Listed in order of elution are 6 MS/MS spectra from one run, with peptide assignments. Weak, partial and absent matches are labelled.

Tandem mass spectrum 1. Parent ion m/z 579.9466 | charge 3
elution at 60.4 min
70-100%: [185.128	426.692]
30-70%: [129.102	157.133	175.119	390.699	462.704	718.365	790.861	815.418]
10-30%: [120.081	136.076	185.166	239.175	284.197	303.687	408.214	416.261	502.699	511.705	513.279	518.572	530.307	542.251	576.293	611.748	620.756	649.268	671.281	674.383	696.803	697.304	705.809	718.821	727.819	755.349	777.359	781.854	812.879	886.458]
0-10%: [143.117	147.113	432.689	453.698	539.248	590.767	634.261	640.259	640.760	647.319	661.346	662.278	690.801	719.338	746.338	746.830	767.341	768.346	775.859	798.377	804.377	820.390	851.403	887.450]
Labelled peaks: {"175.119": "y1 +R", "416.261": "y4 +AAV", "530.307": "y5 +N", "661.346": "y6 +M", "718.365": "y7 +G", "815.418": "y8 +P", "408.214": "y8(2+)", "886.458": "y9 +A", "620.756": "y13(2+)", "671.281": "y14(2+) +T", "727.819": "y15(2+) +L", "777.359": "y16(2+) +V", "518.572": "y16(3+)", "812.879": "y17(2+) +A", "542.251": "y17(3+)", "185.128": "b2 +IA", "284.197": "b3 +V", "513.279": "y5-17", "511.705": "y10-17(2+)", "611.748": "y13-18(2+)", "662.278": "y14-18(2+)", "718.821": "y15-18(2+)", "768.346": "y16-18(2+)", "157.133": "a2"}
Ranking:
1) IAVLTSGGDAPGMNAAVR plus a calcium ion in place of two protons (+37.947 Da), site not determined | 90%

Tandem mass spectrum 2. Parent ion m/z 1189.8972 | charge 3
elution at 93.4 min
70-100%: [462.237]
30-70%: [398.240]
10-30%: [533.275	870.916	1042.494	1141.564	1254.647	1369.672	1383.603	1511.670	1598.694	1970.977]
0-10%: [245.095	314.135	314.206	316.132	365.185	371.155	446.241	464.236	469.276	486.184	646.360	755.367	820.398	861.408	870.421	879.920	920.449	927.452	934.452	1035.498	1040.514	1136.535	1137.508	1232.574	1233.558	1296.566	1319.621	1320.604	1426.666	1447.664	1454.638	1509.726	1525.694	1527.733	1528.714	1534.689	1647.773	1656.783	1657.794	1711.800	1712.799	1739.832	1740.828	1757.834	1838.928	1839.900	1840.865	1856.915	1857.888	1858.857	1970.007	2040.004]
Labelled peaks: {"365.185": "y3 +M[+15.9949]AK", "462.237": "y4 +P", "533.275": "y5 +A", "646.360": "y6 +L", "820.398": "y7 +C[+71.0371]", "934.452": "y8 +N", "1035.498": "y9 +T", "1136.535": "y10 +T", "1296.566": "y11 +C[+57.0215]", "1383.603": "y12 +S", "1454.638": "y13 +A", "1511.670": "y14 +G", "1598.694": "y15 +S", "1711.800": "y16 +I", "314.206": "b3 +TIV", "927.452": "b8", "464.236": "b8(2+)", "1042.494": "b9 +D", "1141.564": "b10 +V", "1254.647": "b11 +L", "1369.672": "b12 +D", "1527.733": "b14 +GT", "1656.783": "b15 +E", "1757.834": "b16 +T", "1856.915": "b17 +V", "1970.007": "b18 +I", "398.240": "y4-64", "469.276": "y5-64", "1232.574": "y11-64", "1447.664": "y14-64", "1534.689": "y15-64", "1647.773": "y16-64", "1509.726": "b14-18", "755.367": "b14-18(2+)", "1739.832": "b16-18", "1740.828": "b16-17", "870.421": "b16-18(2+)", "870.916": "b16-17(2+)", "1839.900": "b17-17", "920.449": "b17-17(2+)", "2040.004": "b19-17", "245.095": "internal-PM[+15.9949]", "316.132": "internal-APM[+15.9949]", "1657.794": "b15 isotope", "1712.799": "y16 isotope"}
Ranking:
1) TIVFNTNHDVLDGTETVISGASC[+57.0215]TTNC[+71.0371]LAPM[+15.9949]AK | 75%

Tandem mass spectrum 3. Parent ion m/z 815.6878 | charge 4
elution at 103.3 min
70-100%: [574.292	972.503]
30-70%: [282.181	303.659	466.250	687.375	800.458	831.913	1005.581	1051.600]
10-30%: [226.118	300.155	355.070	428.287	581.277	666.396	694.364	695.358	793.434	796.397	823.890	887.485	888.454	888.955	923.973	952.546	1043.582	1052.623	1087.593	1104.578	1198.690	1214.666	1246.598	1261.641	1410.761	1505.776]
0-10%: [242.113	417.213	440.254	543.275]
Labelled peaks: {"574.292": "y5", "687.375": "y6 +L", "800.458": "y7 +L", "1043.582": "y9 +DK", "1261.641": "y11 +SM", "796.397": "y14(2+) +SGW", "831.913": "y15(2+) +A", "888.454": "y16(2+) +I", "923.973": "y17(2+) +A", "972.503": "y18(2+) +P", "242.113": "b3 +SPG", "543.275": "b6 +STI", "952.546": "b10", "1051.600": "b11 +V", "1214.666": "b12 +Y", "282.181": "internal-PLA", "888.955": "y16(2+) isotope"}
Ranking:
1) SPGSTIKPLAVYTPAIASGWSMDKLLPNTSR as its M+1 isotope | 99%
Formula: C146H236N38O44S; Share of listed intensity explained: 58%

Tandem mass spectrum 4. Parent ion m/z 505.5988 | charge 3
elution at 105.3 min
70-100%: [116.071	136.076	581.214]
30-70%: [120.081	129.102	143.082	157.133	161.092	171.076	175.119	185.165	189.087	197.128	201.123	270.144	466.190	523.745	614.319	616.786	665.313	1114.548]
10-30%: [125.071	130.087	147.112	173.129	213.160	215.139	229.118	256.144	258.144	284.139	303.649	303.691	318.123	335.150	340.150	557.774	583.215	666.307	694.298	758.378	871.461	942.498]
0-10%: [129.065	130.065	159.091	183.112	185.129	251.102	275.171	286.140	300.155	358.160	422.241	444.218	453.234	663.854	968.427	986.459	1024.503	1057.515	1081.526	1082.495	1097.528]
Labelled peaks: no assignments
Ranking: none found

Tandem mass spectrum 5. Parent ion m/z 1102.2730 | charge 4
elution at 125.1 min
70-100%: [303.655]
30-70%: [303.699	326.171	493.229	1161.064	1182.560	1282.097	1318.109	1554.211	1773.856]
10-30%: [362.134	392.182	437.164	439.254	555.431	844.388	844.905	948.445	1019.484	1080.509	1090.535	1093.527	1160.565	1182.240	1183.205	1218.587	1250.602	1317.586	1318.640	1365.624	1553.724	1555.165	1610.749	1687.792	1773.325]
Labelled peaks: {"948.445": "y7", "1019.484": "y8 +A", "1090.535": "y9 +A", "1218.587": "y10 +Q", "1687.792": "y14", "844.388": "y14(2+)", "1282.097": "y22(2+)", "1553.724": "y27(2+)", "1182.240": "y31(3+)", "392.182": "b3 +LYD", "493.229": "b4 +T", "1365.624": "y24-17(2+)", "326.171": "internal-PVE", "437.164": "internal-DTYG", "439.254": "internal-PVEL"}
Ranking:
1) LYDTYGFPVELTEELAEDAGFKIDHQGFQAAMKEQQER as its M+2 isotope | 55%
2) LYDTYGFPVELTEELAEDAGFKIDHQ[+0.9840]GFQAAMKEQQER as its M+1 isotope | 30%
A deamidated peptide is hard to tell from a heavier isotope of the unmodified one.

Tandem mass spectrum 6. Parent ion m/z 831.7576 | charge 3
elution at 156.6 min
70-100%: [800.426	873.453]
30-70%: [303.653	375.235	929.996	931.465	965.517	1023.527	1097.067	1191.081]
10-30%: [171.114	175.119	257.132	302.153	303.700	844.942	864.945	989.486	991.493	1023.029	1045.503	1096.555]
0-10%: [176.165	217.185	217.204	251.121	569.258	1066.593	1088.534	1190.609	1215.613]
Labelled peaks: no assignments
Ranking: unidentified

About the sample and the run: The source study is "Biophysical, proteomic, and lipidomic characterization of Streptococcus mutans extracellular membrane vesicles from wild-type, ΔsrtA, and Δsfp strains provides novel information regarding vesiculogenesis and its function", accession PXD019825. Taxonomy: Streptococcus mutans serotype C. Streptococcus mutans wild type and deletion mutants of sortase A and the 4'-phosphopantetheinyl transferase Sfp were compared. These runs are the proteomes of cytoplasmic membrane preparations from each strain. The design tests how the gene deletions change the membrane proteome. Recorded for this sample: material: cytoplasmic membrane; medium: Terleckyj defined medium; genotype: wild type. The enzyme used for digestion was trypsin. Instrument | Q Exactive HF.